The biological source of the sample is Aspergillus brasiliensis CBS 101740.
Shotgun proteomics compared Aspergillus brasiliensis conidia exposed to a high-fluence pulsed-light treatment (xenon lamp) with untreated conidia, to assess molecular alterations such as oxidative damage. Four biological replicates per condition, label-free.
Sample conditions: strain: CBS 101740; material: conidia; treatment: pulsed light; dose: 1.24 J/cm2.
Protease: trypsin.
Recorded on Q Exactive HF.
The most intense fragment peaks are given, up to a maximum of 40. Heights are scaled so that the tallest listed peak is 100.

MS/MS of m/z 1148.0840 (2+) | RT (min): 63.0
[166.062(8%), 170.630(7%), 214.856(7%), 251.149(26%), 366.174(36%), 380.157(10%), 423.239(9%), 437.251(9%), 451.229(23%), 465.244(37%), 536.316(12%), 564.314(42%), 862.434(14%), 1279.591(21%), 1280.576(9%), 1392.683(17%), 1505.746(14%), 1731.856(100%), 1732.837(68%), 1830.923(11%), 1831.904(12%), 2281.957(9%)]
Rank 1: IHDVVPELLSGSADLTGSNNTR 90%
Modified residues: none
Share of listed intensity explained: 72%
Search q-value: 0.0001
Protein match: Transketolase (ASPBRDRAFT_194499, A0A1L9UPI5)
Species: Aspergillus brasiliensis
Precursor neutral mass: 2294.153 Da
Labelled peaks: 1731.856 -> y17; 564.314 -> b5; 465.244 -> b4; 366.174 -> b3; 251.149 -> b2; 451.229 -> int. HDVV; 1279.591 -> y13; 1392.683 -> y14; 862.434 -> y8; 1505.746 -> y15; 536.316 -> a5; 1830.923 -> y18; 437.251 -> a4